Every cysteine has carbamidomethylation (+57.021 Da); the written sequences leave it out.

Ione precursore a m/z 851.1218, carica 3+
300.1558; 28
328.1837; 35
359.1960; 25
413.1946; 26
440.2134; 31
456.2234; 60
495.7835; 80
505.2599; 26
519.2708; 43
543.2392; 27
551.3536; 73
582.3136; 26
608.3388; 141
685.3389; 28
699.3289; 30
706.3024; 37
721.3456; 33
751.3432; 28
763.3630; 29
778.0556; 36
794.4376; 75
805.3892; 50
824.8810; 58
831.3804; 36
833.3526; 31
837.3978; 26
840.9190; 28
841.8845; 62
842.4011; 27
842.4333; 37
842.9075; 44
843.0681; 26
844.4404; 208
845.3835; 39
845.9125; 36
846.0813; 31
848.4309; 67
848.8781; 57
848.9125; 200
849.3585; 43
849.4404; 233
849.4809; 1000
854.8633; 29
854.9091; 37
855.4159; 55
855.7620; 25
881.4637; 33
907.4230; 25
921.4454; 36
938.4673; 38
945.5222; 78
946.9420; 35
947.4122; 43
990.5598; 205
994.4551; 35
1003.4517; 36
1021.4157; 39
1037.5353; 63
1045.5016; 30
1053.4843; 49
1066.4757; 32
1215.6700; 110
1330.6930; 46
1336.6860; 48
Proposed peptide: AQQQPSNAIVLADPQPVN(+0.98)GAPPPLK
Confidence: 85%
PTMs: deamidation on N18 | Calculated mass: 2550.3442 Da | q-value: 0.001 | Precursor neutral mass: 2550.344 Da
Peak annotations:
551.3536 y5
794.4376 y8
990.5598 y10
495.7835 y10²⁺
1215.6700 y12
608.3388 y12²⁺
1330.6930 y13
456.2234 b4
938.4673 b9
1037.5353 b10
1336.6860 b13
921.4454 b9-NH3
300.1558 internal LAD
440.2134 internal QPVN(+0.98)

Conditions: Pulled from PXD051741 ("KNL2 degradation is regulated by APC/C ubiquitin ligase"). The sample was prepared from Arabidopsis thaliana. Sample details: extract: IgG bead affinity purification, in-gel tryptic digest. Proteins were subjected to digestion with trypsin. Instrument = maXis.